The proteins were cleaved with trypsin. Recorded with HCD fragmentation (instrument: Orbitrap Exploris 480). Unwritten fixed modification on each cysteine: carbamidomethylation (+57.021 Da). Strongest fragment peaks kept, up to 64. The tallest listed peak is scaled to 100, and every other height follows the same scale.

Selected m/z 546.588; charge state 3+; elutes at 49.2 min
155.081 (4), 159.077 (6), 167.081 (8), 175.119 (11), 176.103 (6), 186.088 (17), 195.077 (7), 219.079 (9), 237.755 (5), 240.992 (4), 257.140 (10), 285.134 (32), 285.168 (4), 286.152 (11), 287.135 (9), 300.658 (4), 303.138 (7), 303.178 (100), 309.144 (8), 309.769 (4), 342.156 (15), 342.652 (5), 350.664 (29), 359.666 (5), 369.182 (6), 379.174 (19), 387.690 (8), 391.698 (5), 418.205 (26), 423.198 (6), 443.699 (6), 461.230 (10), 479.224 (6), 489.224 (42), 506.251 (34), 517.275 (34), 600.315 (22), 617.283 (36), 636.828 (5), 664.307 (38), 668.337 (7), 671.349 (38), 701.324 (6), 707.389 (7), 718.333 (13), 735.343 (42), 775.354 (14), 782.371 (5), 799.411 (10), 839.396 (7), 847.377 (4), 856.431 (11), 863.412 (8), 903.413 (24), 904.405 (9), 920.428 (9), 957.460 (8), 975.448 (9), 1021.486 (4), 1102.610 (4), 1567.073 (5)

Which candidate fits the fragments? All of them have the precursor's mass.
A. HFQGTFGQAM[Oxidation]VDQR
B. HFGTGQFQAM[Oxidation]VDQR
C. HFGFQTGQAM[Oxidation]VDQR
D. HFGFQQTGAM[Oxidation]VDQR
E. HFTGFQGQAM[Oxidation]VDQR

C = HFGFQTGQAM[Oxidation]VDQR.

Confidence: high, 99%
Peak annotations:
int TG	159.077
y1	175.119
int GQ	186.088
int AM[Oxidation]	219.079
a2	257.140
b2	285.134
y2-H2O	285.168
y2-NH3	286.152
int QTG	287.135
y2	303.178
b5 2+	309.144
b3	342.156
b6-H2O 2+	350.664
b6 2+	359.666
b7-H2O 2+	379.174
y3	418.205
y7-H2O 2+	423.198
b8-NH3 2+	443.699
a4	461.230
b4	489.224
y4	517.275
y5-CH4SO	600.315
b5	617.283
y5	664.307
y6-CH4SO	671.349
b6	718.333
y6	735.343
b7	775.354
y7-CH4SO	799.411
y8-CH4SO	856.431
y7	863.412
b8	903.413
y8	920.428
y9	1021.486